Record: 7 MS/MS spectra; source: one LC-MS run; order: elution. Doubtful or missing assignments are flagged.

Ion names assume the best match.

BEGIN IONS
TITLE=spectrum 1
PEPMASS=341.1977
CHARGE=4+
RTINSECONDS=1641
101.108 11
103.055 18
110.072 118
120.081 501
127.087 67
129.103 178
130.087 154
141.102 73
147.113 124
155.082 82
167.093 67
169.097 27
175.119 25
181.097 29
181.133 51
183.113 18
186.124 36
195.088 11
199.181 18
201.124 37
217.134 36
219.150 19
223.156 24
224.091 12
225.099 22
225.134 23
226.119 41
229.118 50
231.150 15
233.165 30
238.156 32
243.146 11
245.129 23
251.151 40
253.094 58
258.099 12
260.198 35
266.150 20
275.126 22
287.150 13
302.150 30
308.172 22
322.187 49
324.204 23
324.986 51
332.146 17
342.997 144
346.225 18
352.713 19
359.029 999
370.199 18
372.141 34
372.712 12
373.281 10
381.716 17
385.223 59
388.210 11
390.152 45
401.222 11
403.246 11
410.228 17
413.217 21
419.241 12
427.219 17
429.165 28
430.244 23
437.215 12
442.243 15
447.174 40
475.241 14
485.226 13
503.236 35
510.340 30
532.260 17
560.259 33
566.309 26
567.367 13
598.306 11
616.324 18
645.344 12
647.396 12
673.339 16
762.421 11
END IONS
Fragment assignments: 147.113 is y1 +K, 260.198 is y2 +L, 373.281 is y3 +L, 510.340 is y4 +H, 647.396 is y5 +H, 324.204 is y5++, 762.421 is y6 +D, 381.716 is y6++, 186.124 is b1 +(cam)-K, 243.146 is b2 +G, 129.103 is y1-H2O, 130.087 is y1-NH3, 372.712 is y6-H2O++, 225.134 is b2-H2O, 226.119 is b2-NH3, 322.187 is b3-H2O, 302.150 is internal GPF, 388.210 is internal HHL, 390.152 is internal DHH, 503.236 is internal IDHH, 101.108 is imm K, 110.072 is imm H, 120.081 is imm F
Matches:
* (cam)-KGPFIDHHLLK (70%)

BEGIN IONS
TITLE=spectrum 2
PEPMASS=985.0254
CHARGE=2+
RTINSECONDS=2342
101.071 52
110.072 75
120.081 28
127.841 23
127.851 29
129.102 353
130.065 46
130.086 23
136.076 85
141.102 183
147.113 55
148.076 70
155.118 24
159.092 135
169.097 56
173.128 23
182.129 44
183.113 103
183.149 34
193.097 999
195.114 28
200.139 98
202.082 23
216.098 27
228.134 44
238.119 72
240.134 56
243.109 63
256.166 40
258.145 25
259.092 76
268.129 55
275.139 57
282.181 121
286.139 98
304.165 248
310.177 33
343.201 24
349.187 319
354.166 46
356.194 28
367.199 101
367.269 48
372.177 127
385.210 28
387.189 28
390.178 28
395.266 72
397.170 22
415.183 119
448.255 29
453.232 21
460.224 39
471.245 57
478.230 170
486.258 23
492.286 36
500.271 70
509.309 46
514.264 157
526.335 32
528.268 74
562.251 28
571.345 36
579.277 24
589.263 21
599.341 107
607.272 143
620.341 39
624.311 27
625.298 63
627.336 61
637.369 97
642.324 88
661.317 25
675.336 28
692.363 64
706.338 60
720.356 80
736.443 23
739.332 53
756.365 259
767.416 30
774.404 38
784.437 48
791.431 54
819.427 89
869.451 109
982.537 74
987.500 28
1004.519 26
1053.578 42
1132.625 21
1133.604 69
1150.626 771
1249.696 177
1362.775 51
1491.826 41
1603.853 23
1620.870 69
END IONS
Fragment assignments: 147.113 is y1 +K, 310.177 is y2 +Y, 367.199 is y3 +G, 514.264 is y4 +F, 642.324 is y5 +Q, 756.365 is y6 +N, 869.451 is y7 +I, 982.537 is y8 +L, 1053.578 is y9 +A, 1150.626 is y10 +P, 1249.696 is y11 +V, 1362.775 is y12 +I, 1491.826 is y13 +E, 1620.870 is y14 +E, 349.187 is b2 +(cam)-YK, 478.230 is b3 +E, 607.272 is b4 +E, 720.356 is b5 +I, 819.427 is b6 +V, 129.102 is y1-H2O, 130.086 is y1-NH3, 625.298 is y5-NH3, 739.332 is y6-NH3, 1133.604 is y10-NH3, 1603.853 is y14-NH3, 460.224 is b3-H2O, 589.263 is b4-H2O, 193.097 is a1, 579.277 is a4, 692.363 is a5, 791.431 is a6, 141.102 is internal PA-CO, 169.097 is internal PA, 200.139 is internal IN-CO, 228.134 is internal IN, 240.134 is internal KE-H2O, 243.109 is internal NQ, 258.145 is internal KE, 259.092 is internal EE, 282.181 is internal PAL, 354.166 is internal EEI-H2O, 356.194 is internal INQ, 372.177 is internal EEI, 387.189 is internal KEE, 390.178 is internal NQF, 395.266 is internal PALI, 471.245 is internal EEIV, 500.271 is internal KEEI, 509.309 is internal PALIN, 637.369 is internal PALINQ, 101.071 is imm Q, 120.081 is imm F, 136.076 is imm Y
Matches:
* (cam)-YKEEIVPALINQFGYK (75%)

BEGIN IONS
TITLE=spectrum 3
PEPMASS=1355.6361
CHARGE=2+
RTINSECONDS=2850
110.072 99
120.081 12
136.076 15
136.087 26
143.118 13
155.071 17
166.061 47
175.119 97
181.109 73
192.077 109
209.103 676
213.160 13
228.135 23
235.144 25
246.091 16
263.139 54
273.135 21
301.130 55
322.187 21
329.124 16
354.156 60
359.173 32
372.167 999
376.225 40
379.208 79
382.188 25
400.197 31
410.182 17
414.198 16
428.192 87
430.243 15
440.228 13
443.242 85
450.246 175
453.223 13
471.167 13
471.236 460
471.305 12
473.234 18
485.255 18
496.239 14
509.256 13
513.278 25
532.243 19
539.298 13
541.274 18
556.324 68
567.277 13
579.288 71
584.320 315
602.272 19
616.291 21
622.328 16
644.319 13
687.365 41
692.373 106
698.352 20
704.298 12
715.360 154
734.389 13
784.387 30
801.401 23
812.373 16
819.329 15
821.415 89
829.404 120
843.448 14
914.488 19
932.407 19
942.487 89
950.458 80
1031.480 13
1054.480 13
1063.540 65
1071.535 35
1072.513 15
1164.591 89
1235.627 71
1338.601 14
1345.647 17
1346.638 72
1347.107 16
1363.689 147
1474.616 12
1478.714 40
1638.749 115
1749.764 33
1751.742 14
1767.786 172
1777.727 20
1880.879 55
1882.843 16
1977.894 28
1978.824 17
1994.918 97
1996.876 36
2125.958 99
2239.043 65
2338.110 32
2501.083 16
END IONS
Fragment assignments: 175.119 is y1 +R, 322.187 is y2 +F, 379.208 is y3 +G, 450.246 is y4 +A, 579.288 is y5 +E, 692.373 is y6 +L, 821.415 is y7 +E, 950.458 is y8 +E, 1063.540 is y9 +L, 1164.591 is y10 +T, 1235.627 is y11 +A, 1363.689 is y12 +Q, 1478.714 is y13 +D, 1638.749 is y14 +C(cam), 1767.786 is y15 +E, 1880.879 is y16 +I, 1994.918 is y17 +N, 2125.958 is y18 +M, 2239.043 is y19 +L, 2338.110 is y20 +V, 209.103 is b2 +AH, 372.167 is b3 +Y, 471.236 is b4 +V, 584.320 is b5 +L, 715.360 is b6 +M, 829.404 is b7 +N, 942.487 is b8 +I, 1071.535 is b9 +E, 1749.764 is y15-H2O, 1977.894 is y17-NH3, 1054.480 is y18-H2O++, 354.156 is b3-H2O, 453.223 is b4-H2O, 812.373 is b7-NH3, 181.109 is a2, 443.242 is a4, 556.324 is a5, 687.365 is a6, 914.488 is a8, 213.160 is internal VL, 228.135 is internal NI, 235.144 is internal YV-CO, 246.091 is internal MN, 263.139 is internal YV, 273.135 is internal HY-CO, 301.130 is internal HY, 359.173 is internal LMN, 376.225 is internal YVL, 400.197 is internal HYV, 110.072 is imm H, 120.081 is imm F, 136.076 is imm Y
Matches:
* AHYVLMNIEC(cam)DQATLEELEAGFR picked at isotope +1 (99%)
Monoisotopic mass: 2708.2574 Da
From protein: Small ribosomal subunit protein bS6 (rpsF, A0A291IKR7)
Residues the ladder does not order: A1-H2

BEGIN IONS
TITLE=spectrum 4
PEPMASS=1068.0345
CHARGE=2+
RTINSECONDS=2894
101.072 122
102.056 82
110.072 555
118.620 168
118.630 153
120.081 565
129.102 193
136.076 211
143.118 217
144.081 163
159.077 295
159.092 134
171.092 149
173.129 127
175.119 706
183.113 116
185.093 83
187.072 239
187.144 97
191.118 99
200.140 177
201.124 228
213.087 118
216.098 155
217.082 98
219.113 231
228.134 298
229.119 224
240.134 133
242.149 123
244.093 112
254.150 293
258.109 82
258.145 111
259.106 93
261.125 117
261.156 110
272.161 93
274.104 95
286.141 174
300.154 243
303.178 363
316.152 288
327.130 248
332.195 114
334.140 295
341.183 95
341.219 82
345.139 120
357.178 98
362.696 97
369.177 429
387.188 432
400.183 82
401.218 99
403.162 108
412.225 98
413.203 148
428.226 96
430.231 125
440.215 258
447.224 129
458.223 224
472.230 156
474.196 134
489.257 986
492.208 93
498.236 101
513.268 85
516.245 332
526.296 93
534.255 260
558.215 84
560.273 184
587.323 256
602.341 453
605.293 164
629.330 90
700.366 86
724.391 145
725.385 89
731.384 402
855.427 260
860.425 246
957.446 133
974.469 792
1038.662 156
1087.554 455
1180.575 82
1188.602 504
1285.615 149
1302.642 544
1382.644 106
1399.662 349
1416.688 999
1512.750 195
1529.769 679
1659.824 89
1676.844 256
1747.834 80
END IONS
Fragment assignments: 175.119 is y1 +R, 303.178 is y2 +Q, 489.257 is y3 +W, 602.341 is y4 +I, 731.384 is y5 +E, 860.425 is y6 +E, 974.469 is y7 +N, 1087.554 is y8 +I, 1188.602 is y9 +T, 1302.642 is y10 +N, 1416.688 is y11 +N, 1529.769 is y12 +L, 1676.844 is y13 +F, 159.077 is b2 +AS, 272.161 is b3 +L, 387.188 is b4 +D, 458.223 is b5 +A, 605.293 is b6 +F, 472.230 is y3-NH3, 957.446 is y7-NH3, 1285.615 is y10-NH3, 1399.662 is y11-NH3, 1512.750 is y12-NH3, 1659.824 is y13-NH3, 254.150 is b3-H2O, 369.177 is b4-H2O, 440.215 is b5-H2O, 700.366 is b7-H2O, 430.231 is a5, 173.129 is internal SL-CO, 183.113 is internal SL-H2O, 187.072 is internal DA, 191.118 is internal AF-CO, 200.140 is internal LN-CO, 201.124 is internal SL, 216.098 is internal NT, 219.113 is internal AF, 228.134 is internal LN, 229.119 is internal LD, 244.093 is internal NE, 300.154 is internal LDA, 316.152 is internal SLD, 332.195 is internal AFL, 334.140 is internal DAF, 357.178 is internal INE, 447.224 is internal LDAF, 101.072 is imm Q, 102.056 is imm E, 120.081 is imm F, 159.092 is imm W
Matches:
* ASLDAFLNNTINEEIWQR picked at isotope +1 (99%)
Monoisotopic mass: 2133.0491 Da
From protein: Glucose-6-phosphate 1-dehydrogenase (zwf, A0A291ILN9)
Residues the ladder does not order: A1-S2

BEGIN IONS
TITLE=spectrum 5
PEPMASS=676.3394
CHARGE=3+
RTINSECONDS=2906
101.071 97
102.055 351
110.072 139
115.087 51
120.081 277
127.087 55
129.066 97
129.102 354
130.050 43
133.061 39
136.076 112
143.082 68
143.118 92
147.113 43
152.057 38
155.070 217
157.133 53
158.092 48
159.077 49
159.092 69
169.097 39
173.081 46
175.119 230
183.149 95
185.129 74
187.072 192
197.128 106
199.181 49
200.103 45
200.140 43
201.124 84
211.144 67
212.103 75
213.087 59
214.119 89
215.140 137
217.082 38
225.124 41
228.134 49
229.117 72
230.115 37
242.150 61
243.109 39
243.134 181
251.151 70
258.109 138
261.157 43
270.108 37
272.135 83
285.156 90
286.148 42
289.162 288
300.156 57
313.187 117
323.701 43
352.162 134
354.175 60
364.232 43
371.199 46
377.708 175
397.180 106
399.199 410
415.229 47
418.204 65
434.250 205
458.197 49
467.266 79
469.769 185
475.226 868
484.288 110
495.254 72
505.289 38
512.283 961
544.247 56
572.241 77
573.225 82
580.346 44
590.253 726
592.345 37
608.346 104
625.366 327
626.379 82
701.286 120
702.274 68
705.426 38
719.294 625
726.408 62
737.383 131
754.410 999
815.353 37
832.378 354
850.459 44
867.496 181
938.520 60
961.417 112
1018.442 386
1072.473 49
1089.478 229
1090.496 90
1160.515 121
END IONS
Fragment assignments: 175.119 is y1 +R, 289.162 is y2 +N, 418.204 is y3 +E, 475.226 is y4 +G, 590.253 is y5 +D, 719.294 is y6 +E, 832.378 is y7 +L, 961.417 is y8 +E, 1018.442 is y9 +G, 1089.478 is y10 +A, 1160.515 is y11 +A, 214.119 is b2 +(cam)-VG, 285.156 is b3 +A, 399.199 is b4 +N, 512.283 is b5 +L, 625.366 is b6 +L, 754.410 is b7 +E, 867.496 is b8 +L, 938.520 is b9 +A, 158.092 is y1-NH3, 272.135 is y2-NH3, 458.197 is y4-NH3, 572.241 is y5-H2O, 573.225 is y5-NH3, 701.286 is y6-H2O, 702.274 is y6-NH3, 815.353 is y7-NH3, 495.254 is b5-NH3, 608.346 is b6-NH3, 737.383 is b7-NH3, 850.459 is b8-NH3, 129.102 is a1, 484.288 is a5, 101.071 is internal GA-CO, 115.087 is internal AA-CO, 129.066 is internal GA, 143.082 is internal AA, 157.133 is internal LA-CO, 159.077 is internal GE-CO, 185.129 is internal LA, 187.072 is internal GE, 200.103 is internal AAG, 200.140 is internal NL-CO, 215.140 is internal LE-CO, 225.124 is internal LE-H2O, 228.134 is internal NL, 243.109 is internal GAN, 243.134 is internal LE, 258.109 is internal AGE, 300.156 is internal GEL, 313.187 is internal LAAG, 102.055 is imm E
Matches:
* (cam)-VGANLLELAAGELEDGENR (50%)

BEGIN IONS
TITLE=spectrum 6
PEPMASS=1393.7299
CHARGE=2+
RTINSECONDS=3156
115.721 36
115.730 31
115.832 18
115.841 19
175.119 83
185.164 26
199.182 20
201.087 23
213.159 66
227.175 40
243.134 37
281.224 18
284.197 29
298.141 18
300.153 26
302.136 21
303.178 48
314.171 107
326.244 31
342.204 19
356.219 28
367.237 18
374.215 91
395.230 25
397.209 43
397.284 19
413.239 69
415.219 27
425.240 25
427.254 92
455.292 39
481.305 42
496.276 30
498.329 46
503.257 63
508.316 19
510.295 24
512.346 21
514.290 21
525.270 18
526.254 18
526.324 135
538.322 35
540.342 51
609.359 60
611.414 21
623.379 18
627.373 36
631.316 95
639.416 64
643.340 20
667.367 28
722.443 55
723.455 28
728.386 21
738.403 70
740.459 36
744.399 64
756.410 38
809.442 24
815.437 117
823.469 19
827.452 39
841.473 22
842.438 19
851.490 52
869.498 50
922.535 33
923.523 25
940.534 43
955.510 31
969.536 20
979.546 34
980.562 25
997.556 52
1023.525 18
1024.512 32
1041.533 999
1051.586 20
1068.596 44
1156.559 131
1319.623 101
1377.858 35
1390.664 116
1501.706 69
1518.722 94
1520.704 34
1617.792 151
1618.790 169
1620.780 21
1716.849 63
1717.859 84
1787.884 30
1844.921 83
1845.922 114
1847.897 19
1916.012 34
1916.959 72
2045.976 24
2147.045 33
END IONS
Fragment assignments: 175.119 is y1 +R, 303.178 is y2 +Q, 374.215 is y3 +A, 503.257 is y4 +E, 631.316 is y5 +Q, 744.399 is y6 +L, 815.437 is y7 +A, 1041.533 is y9 +PE, 1156.559 is y10 +D, 1319.623 is y11 +Y, 1390.664 is y12 +A, 1518.722 is y13 +Q, 1617.792 is y14 +V, 1716.849 is y15 +V, 1787.884 is y16 +A, 1844.921 is y17 +G, 213.159 is b2 +VL, 326.244 is b3 +L, 526.324 is b5 +EA, 740.459 is b7 +LT, 869.498 is b8 +E, 940.534 is b9 +A, 997.556 is b10 +G, 1068.596 is b11 +A, 1023.525 is y9-H2O, 1024.512 is y9-NH3, 508.316 is b5-H2O, 722.443 is b7-H2O, 851.490 is b8-H2O, 979.546 is b10-H2O, 185.164 is a2, 498.329 is a5, 199.182 is internal LL-CO, 201.087 is internal EA, 227.175 is internal LL, 243.134 is internal LE, 298.141 is internal PEA, 302.136 is internal TEA, 314.171 is internal LEA, 356.219 is internal LLE, 415.219 is internal EALT, 427.254 is internal LLEA, 1618.790 is y14 isotope, 1717.859 is y15 isotope, 1845.922 is y17 isotope
Matches:
* VLLEALTEAGAVVQAYDPEALQEAQR picked at isotope +2 (99%)
Monoisotopic mass: 2783.4341 Da
From protein: UDP-glucose 6-dehydrogenase (A1507_03630, A0A177N005)
Residues the ladder does not order: V1-L2, E4-A5, L6-T7, P18-E19

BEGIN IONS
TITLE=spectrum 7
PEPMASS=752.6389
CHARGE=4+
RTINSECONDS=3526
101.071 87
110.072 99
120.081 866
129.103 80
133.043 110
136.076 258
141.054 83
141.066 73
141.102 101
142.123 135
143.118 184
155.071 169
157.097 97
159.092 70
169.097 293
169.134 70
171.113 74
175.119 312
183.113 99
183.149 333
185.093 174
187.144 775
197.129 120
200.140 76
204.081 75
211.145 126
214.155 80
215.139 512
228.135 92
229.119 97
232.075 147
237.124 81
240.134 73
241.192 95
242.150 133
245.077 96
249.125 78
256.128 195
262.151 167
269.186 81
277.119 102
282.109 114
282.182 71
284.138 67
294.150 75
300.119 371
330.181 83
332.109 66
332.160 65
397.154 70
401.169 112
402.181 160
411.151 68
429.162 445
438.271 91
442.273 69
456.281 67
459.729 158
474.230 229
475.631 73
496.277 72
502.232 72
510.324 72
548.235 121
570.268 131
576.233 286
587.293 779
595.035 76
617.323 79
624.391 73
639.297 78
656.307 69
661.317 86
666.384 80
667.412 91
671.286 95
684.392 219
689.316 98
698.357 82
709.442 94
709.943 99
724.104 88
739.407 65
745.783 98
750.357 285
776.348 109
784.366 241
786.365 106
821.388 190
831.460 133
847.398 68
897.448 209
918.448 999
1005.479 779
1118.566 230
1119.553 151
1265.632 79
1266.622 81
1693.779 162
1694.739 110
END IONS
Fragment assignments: 175.119 is y1 +R, 587.293 is y4 +PWE, 294.150 is y4++, 750.357 is y5 +Y, 821.388 is y6 +A, 918.448 is y7 +P, 459.729 is y7++, 1005.479 is y8 +S, 1118.566 is y9 +I, 1265.632 is y10 +F, 1693.779 is y14, 847.398 is y14++, 215.139 is b2 +TL, 456.281 is b5 +IGA, 684.392 is b7 +VE, 831.460 is b8 +F, 570.268 is y4-NH3, 1266.622 is y22-H2O++, 197.129 is b2-H2O, 438.271 is b5-H2O, 666.384 is b7-H2O, 187.144 is a2, 141.102 is internal AP-CO, 143.118 is internal IG-CO, 157.097 is internal PS-CO, 169.097 is internal AP, 171.113 is internal IG, 183.149 is internal PI-CO, 185.093 is internal PS, 211.145 is internal PI, 228.135 is internal GAV, 229.119 is internal VE, 242.150 is internal IGA, 245.077 is internal DE, 249.125 is internal EF-CO, 256.128 is internal SAP, 277.119 is internal EF, 282.109 is internal PSD-H2O, 282.182 is internal API, 284.138 is internal PW, 300.119 is internal PSD, 332.109 is internal SDE, 332.160 is internal PAY, 429.162 is internal PSDE, 576.233 is internal PSDEF, 639.297 is internal PIPSDE, 689.316 is internal PSDEFI, 120.081 is imm F, 136.076 is imm Y, 159.092 is imm W
Matches:
* TLIGAVEFISAPIPSDEFISPAYPWER picked at isotope +2 (99%)
Monoisotopic mass: 3004.5222 Da
Residues the ladder does not order: T1-L2, I3-A5, V6-E7, I9-I13, P14-E17, P24-E26

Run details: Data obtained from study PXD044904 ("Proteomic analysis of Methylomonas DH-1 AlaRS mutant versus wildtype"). Sample species: Methylomonas sp. Cell lysate proteins (100 µg) in TEAB reduced with DTT, alkylated with IAA, trypsin-digested, desalted on Oasis HLB; nanoLC on PepMap C18 50 cm, 130 min gradient; Q Exactive Plus positive mode, data-dependent top 12. The peptides come from proteins digested with trypsin. Spectra from Q Exactive Plus, fragmentation method HCD.